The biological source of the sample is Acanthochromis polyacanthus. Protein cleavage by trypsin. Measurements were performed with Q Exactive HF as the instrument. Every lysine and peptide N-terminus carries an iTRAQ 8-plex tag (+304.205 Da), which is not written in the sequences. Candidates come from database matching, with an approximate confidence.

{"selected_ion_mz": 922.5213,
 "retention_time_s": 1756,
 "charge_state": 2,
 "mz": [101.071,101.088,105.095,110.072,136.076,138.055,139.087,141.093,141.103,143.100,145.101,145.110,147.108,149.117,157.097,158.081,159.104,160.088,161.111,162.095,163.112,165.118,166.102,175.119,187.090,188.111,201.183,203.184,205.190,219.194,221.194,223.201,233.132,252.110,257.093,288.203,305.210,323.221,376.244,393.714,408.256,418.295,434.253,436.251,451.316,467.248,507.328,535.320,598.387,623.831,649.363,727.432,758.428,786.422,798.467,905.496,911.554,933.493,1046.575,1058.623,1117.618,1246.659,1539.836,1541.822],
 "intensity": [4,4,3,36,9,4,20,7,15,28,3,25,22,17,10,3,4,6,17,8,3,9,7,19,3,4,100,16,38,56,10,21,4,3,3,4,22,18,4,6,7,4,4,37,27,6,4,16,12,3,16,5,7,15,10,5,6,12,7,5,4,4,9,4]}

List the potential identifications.
  MVNHFIAEFK 0.99

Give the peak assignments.
436.251 [b1]; 110.072 [Imm-H]; 451.316 [y1]; 305.210 [cleaved tag]; 535.320 [b2]; 649.363 [b3]; 786.422 [b4]; 933.493 [b5]; 598.387 [y2]; 798.467 [y4]; 758.428 [a4]; 1046.575 [b6]; 408.256 [a1]; 911.554 [y5]; 467.248 [b5++]; 905.496 [a5]; 727.432 [y3]; 1058.623 [y6]; 507.328 [a2]; 1246.659 [b8]; 1117.618 [b7]; 623.831 [b8++]

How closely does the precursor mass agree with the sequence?
Since the calculated m/z is 922.5211, the error works out to +0.3 ppm.

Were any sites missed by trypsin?
No missed sites.